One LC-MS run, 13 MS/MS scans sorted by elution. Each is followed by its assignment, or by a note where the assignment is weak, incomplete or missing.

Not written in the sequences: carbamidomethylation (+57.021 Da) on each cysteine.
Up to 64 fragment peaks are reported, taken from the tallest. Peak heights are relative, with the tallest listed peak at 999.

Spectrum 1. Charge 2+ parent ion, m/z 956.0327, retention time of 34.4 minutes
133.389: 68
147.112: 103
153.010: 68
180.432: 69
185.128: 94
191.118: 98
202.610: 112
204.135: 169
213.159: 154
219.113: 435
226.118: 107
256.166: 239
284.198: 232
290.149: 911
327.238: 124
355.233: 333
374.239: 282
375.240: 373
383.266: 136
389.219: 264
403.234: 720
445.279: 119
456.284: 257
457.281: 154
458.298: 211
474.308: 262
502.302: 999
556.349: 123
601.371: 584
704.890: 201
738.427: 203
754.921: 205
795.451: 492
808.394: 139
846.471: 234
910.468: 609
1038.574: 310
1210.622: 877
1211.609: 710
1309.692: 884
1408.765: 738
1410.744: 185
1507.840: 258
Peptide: FAALVVVGDKN(+0.98)GHVGAGLGK selected as M+1 (0.90)
Modifications: deamidation on N11
Matched intensity: 80%
From protein: Small ribosomal subunit protein uS5 (rpsE, B0MGV4)
Protein's organism: Anaerostipes caccae
Peaks accounted for: y1 147.112 | y2 204.135 | y4 374.239 | y5 445.279 | y8 738.427 | y9 795.451 | y10 910.468 | y11 1038.574 | y13 1210.622 | y16 1507.840 | y18(2+) 846.471 | b2 219.113 | b3 290.149 | b4 403.234 | b5 502.302 | b6 601.371 | b13 1309.692 | b14 1408.765 | b14(2+) 704.890 | a2 191.118 | a4 375.240 | a5 474.308 | int AL 185.128 | int LV 213.159 | int AAL 256.166 | int ALV 284.198 | int AALV 355.233 | int ALVV 383.266

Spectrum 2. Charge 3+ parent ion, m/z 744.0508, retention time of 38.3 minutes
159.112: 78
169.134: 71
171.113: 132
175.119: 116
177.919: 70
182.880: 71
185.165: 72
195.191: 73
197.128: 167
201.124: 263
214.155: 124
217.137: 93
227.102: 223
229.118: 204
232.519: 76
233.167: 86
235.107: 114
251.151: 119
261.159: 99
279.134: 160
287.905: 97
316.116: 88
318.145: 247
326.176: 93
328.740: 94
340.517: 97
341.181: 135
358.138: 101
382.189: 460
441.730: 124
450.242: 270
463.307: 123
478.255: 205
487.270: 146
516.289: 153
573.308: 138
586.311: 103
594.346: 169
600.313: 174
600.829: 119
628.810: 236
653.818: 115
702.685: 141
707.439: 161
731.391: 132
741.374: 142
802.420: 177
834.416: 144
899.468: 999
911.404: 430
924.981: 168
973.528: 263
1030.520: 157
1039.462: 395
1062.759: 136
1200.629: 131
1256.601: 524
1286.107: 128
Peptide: MLHIVLHEPEMPANTGNIGR selected as M+1 (0.99)
Modifications: none
Matched intensity: 51%
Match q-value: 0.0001
From protein: Putative tRNA (cytidine(34)-2'-O)-methyltransferase (ANACAC_02009, B0MEL4)
Protein's organism: Anaerostipes caccae
Peaks accounted for: y1 175.119 | y5 516.289 | y7 731.391 | y8 802.420 | y9 899.468 | y9(2+) 450.242 | y10 1030.520 | y12 1256.601 | y12(2+) 628.810 | b3 382.189 | b5 594.346 | b6 707.439 | b8 973.528 | b8(2+) 487.270 | b10(2+) 600.313 | y9-NH3(2+) 441.730 | b8-H2O(2+) 478.255 | a2 217.137 | int IG 171.113 | int EP 227.102 | int LH 251.151 | int LHIV 463.307

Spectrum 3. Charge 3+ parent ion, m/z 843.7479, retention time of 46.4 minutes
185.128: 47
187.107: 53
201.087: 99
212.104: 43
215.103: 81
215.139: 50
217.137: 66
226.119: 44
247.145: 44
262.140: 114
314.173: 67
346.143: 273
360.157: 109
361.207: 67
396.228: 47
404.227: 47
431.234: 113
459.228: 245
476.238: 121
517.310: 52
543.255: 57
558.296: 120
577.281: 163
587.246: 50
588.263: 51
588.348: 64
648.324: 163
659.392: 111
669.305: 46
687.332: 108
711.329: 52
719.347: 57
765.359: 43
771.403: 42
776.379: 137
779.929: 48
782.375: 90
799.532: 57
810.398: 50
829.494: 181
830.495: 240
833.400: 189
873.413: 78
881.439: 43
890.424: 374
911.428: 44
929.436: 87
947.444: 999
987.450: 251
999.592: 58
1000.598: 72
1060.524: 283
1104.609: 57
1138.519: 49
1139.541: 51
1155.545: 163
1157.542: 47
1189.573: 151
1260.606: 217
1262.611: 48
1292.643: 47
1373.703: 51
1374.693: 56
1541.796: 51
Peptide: VDMIVEGENPAIAELGGGGAATDVDK selected as M+1 (0.99)
Modifications: none
Matched intensity: 72%
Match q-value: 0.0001
From protein: Butyryl-CoA:acetate CoA-transferase (ANACAC_01149, B0MC58)
Protein's organism: Anaerostipes caccae
Peaks accounted for: y2 262.140 | y3 361.207 | y4 476.238 | y5 577.281 | y6 648.324 | y7 719.347 | y8 776.379 | y9 833.400 | y10 890.424 | y11 947.444 | y12 1060.524 | y13 1189.573 | y14 1260.606 | y15 1373.703 | y17 1541.796 | y17(2+) 771.403 | b2 215.103 | b3 346.143 | b4 459.228 | b5 558.296 | b6 687.332 | b8 873.413 | b9 987.450 | b11 1155.545 | y11-H2O 929.436 | b11-NH3 1138.519 | a2 187.107 | a4 431.234 | int AI 185.128 | int AE 201.087 | int NP 212.104 | int IAE 314.173 | int DMI 360.157

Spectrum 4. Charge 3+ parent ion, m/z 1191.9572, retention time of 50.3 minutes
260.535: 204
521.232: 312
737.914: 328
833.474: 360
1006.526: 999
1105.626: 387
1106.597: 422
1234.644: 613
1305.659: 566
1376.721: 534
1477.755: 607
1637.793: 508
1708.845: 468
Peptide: IKKPCNVVVIGGGTAGLEAACTAAEVGCSTVLIEK selected as M+1 (0.35) / IKKPCN(+0.98)VVVIGGGTAGLEAACTAAEVGCSTVLIEK (0.25)
Deamidation and a 13C precursor both add about 1 Da.
Peaks accounted for (best match): y9 1006.526 | y11 1234.644 | y12 1305.659 | y13 1376.721 | y14 1477.755 | y15 1637.793 | y16 1708.845

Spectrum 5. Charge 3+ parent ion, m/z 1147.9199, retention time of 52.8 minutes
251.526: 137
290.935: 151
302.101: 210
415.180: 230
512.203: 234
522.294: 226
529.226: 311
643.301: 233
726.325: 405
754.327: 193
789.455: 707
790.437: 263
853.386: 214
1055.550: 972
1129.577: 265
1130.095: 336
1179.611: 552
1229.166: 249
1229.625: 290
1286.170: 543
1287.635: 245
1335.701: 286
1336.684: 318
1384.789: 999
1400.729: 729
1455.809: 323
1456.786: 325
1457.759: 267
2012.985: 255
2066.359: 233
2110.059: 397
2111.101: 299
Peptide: NIGDEIEVNVTFPEQYHAPELAGKPAVFEVK selected as M+1 (0.85)
Modifications: none
Matched intensity: 57%
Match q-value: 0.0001
From protein: Trigger factor (tig, B0MBM3)
Protein's organism: Anaerostipes caccae
Peaks accounted for: y4 522.294 | y7 789.455 | y13 1384.789 | y14 1455.809 | y19(2+) 1055.550 | y21(2+) 1179.611 | y23(2+) 1286.170 | y24(2+) 1335.701 | y26(2+) 1456.786 | b5 529.226 | b5-NH3 512.203 | b7-NH3 754.327 | b8-NH3 853.386 | int GDE 302.101 | int PEQYHA 726.325

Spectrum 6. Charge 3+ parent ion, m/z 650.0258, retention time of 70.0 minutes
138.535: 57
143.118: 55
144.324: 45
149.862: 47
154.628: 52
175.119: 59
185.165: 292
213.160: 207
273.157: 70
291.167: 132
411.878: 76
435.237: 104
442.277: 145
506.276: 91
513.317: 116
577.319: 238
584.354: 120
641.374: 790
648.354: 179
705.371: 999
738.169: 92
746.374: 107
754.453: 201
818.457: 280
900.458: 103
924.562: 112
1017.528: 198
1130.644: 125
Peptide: VLFAADELTGLIGAAALM(+15.99)R (0.99)
Modifications: oxidation on M18
Mass error: +2.9 ppm
Matched intensity: 83%
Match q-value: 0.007
From protein: HDIG domain protein (ANACAC_01550, B0MDA7)
Protein's organism: Anaerostipes caccae
Peaks accounted for: y1 175.119 | y3 435.237 | y4 506.276 | y5 577.319 | y6 648.354 | y7 705.371 | y8 818.457 | b2 213.160 | b7 746.374 | b10 1017.528 | y4-CH4SO 442.277 | y5-CH4SO 513.317 | y6-CH4SO 584.354 | y7-CH4SO 641.374 | y8-CH4SO 754.453 | y10-CH4SO 924.562 | a2 185.165

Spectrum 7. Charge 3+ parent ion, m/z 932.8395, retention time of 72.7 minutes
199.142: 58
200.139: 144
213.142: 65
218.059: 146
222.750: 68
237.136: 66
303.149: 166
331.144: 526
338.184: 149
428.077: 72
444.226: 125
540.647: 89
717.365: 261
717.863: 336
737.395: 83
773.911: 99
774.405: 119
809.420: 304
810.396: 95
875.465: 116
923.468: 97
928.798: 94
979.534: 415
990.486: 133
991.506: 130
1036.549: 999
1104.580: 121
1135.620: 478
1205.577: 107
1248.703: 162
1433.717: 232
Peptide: CGIIGFTGKLEAADILVGGLTQLEYR selected as M+2 (0.90)
Modifications: only the fixed ones
Matched intensity: 73%
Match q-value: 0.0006
From protein: Glutamine--fructose-6-phosphate aminotransferase [isomerizing] (glmS, B0MBM7)
Protein's organism: Anaerostipes caccae
Peaks accounted for: y2 338.184 | y6 809.420 | y8 979.534 | y9 1036.549 | y10 1135.620 | y11 1248.703 | b2 218.059 | b3 331.144 | b4 444.226 | b14 1433.717 | b14(2+) 717.365 | b15(2+) 773.911 | a3 303.149 | b14(2+) 13C 717.863

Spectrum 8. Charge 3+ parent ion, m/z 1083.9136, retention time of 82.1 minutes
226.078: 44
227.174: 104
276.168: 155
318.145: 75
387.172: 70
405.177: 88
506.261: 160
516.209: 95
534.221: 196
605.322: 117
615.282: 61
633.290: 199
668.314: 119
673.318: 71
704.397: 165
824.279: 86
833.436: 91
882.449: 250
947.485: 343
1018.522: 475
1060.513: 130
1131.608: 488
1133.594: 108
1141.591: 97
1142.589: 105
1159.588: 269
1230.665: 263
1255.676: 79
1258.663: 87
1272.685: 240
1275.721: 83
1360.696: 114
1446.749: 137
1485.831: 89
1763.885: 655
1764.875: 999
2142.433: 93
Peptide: LIGQGITFDDVLLVPGYSEVIANEVVTETR selected as M+2 (0.99)
Modifications: none
Matched intensity: 84%
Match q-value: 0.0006
From protein: Inosine-5'-monophosphate dehydrogenase (guaB, B0MGB3)
Protein's organism: Anaerostipes caccae
Peaks accounted for: y2 276.168 | y4 506.261 | y5 605.322 | y6 704.397 | y7 833.436 | y8 947.485 | y9 1018.522 | y10 1131.608 | y11 1230.665 | y13 1446.749 | y16 1763.885 | y16(2+) 882.449 | b2 227.174 | b10 1060.513 | b11 1159.588 | b12 1272.685 | b11-H2O 1141.591 | b11-NH3 1142.589 | b12-NH3 1255.676 | int PGY 318.145 | int PGYS 405.177 | int PGYSE 534.221 | int PGYSEV 633.290 | y16 13C 1764.875

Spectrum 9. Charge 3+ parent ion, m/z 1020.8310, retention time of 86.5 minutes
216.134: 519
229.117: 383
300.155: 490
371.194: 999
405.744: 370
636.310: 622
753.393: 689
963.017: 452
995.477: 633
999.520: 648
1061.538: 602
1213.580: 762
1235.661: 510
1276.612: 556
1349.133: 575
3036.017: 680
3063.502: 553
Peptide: SKM(+15.99)FSDIIETAEADLRELMNIPDNYK selected as M+1 (0.55) / SKMFSDIIETAEADLRELM(+15.99)NIPDNYK selected as M+1 (0.05)
The doubt is over which residue is modified.
Peaks accounted for (best match): y5 636.310 | y12(2+) 753.393 | y23(2+) 1349.133 | b2 216.134 | int ADL 300.155

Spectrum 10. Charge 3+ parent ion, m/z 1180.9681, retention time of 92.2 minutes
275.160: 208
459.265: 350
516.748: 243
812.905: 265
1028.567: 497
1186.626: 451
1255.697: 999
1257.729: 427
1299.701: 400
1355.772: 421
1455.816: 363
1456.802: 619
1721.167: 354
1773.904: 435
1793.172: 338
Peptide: TTTTSMLSHILLAGETDPTITVGGILDIIDGNIR selected as M+2 (0.60)
Peaks accounted for: y4 459.265 | y9 1028.567 | y12 1255.697 | y14 1455.816 | b11 1186.626 | b12 1299.701

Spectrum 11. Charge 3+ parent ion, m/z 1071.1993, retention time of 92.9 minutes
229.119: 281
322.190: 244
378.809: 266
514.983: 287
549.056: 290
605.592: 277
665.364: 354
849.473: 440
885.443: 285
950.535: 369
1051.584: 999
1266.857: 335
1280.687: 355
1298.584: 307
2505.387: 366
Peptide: IDADVEGALKEDSEEDLTDITTALTELFR selected as M+2 (0.60)
Peaks accounted for: y2 322.190 | y5 665.364 | y8 950.535 | y9 1051.584 | b2 229.119

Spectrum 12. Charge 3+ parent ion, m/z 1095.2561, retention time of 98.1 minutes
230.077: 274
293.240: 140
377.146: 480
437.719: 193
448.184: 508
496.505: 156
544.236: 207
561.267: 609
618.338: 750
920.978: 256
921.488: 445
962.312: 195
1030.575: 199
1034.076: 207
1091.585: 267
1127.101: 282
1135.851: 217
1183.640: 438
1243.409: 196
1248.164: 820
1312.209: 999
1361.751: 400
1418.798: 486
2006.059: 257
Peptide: DNFALVKELADLLGGVVGATRPAIEDGWISR selected as M+1 (0.90)
Modifications: none
Matched intensity: 68%
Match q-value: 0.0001
From protein: Electron transfer flavoprotein FAD-binding domain protein (etfA, B0MCQ6)
Protein's organism: Anaerostipes caccae
Peaks accounted for: y5 618.338 | y18(2+) 920.978 | y20(2+) 1034.076 | y21(2+) 1091.585 | y22(2+) 1127.101 | y23(2+) 1183.640 | y24(2+) 1248.164 | y25(2+) 1312.209 | b2 230.077 | b3 377.146 | b4 448.184 | b5 561.267 | b5-NH3 544.236

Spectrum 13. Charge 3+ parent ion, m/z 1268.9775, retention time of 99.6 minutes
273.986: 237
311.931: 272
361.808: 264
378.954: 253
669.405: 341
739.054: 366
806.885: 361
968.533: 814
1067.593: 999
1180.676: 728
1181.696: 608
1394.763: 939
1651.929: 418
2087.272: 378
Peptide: TDVTSAEDVDAMVKEVVDTFGTVDVLVNNAGINIPR selected as M+1 (0.60)
Peaks accounted for: y6 669.405 | y9 968.533 | y10 1067.593 | y11 1180.676 | y13 1394.763 | y16 1651.929

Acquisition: The study's record names Anaerostipes caccae and Pseudoramibacter alactolyticus. Sample details: material: cells; time: mid-exponential phase. The protease here was trypsin. Spectra from Q Exactive, fragmentation method HCD.